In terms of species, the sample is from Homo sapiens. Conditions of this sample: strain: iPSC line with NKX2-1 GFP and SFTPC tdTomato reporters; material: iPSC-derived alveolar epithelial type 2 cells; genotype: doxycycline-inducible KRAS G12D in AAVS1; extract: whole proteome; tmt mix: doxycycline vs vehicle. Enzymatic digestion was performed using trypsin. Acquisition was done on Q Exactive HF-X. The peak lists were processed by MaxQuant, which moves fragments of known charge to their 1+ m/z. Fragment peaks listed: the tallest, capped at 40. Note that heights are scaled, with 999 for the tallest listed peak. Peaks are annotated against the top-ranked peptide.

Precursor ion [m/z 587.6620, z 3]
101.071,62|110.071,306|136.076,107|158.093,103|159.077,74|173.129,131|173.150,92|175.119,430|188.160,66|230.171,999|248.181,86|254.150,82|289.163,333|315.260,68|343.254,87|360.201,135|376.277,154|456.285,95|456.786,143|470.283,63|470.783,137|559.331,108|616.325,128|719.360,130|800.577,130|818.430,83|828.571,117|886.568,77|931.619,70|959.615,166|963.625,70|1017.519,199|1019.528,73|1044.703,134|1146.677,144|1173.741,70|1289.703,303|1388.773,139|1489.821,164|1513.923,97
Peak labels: 101.071: imm. Q | 158.093: y(1)-NH3 | 159.077: b(2) | 175.119: y(1) | 230.171: intact tag | 254.150: b(3)-H2O | 289.163: y(2) | 1289.703: y(9) | 1388.773: y(10) | 1489.821: y(11)
Suggested sequence: GTITVSAQELK[TMT6plex]DNR
Posterior probability: 90%
Next best: -
Theoretical neutral mass: 1759.9631 Da
Matched intensity: 44%
Backbone bonds with an ion: 6 of 13
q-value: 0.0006
Source protein: Copine-1 (CPNE1, Q99829)
Location: 125-138
Observed mass: 1759.964 Da
Order not shown by the fragments: G1-T2, S6-D12